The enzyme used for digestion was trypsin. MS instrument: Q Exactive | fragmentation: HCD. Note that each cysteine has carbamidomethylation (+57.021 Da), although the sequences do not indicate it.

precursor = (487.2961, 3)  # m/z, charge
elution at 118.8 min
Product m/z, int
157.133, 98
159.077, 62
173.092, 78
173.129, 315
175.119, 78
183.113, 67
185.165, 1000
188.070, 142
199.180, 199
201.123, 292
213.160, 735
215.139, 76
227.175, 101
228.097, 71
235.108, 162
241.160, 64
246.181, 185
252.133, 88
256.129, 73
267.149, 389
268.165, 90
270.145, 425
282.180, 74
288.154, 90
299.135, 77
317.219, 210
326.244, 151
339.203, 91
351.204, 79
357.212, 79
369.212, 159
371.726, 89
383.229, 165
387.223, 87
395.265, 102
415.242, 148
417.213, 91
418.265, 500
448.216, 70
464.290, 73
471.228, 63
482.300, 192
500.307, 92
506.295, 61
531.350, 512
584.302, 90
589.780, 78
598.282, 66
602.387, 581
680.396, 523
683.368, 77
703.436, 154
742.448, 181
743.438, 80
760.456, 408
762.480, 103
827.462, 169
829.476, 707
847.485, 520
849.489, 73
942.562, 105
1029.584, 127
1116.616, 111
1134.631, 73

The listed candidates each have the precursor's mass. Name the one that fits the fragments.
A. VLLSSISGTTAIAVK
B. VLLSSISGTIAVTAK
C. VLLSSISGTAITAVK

C fits best. Compare the matched b and y ions: 10 for A, 9 for B and 12 for C.

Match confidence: confident, 99%
Annotation:
y2 246.181
y3 317.219
y4 418.265
y5 531.350
y6 602.387
y7 703.436
y8 760.456
y9 847.485
y12 1134.631
b2 213.160
b3 326.244
b5 500.307
y4-NH3²⁺ 201.123
y8-H2O 742.448
y8-NH3 743.438
y8-H2O²⁺ 371.726
y9-H2O 829.476
y9-H2O²⁺ 415.242
y10-H2O 942.562
y11-H2O 1029.584
y12-H2O 1116.616
b4-H2O 395.265
b5-H2O 482.300
a2 185.165
internal GT 159.077
internal TA 173.092
internal LL-CO 199.180
internal IT 215.139
internal LL 227.175
internal LSS-H2O 270.145
internal LSS 288.154
internal AITA 357.212
internal TAIT 387.223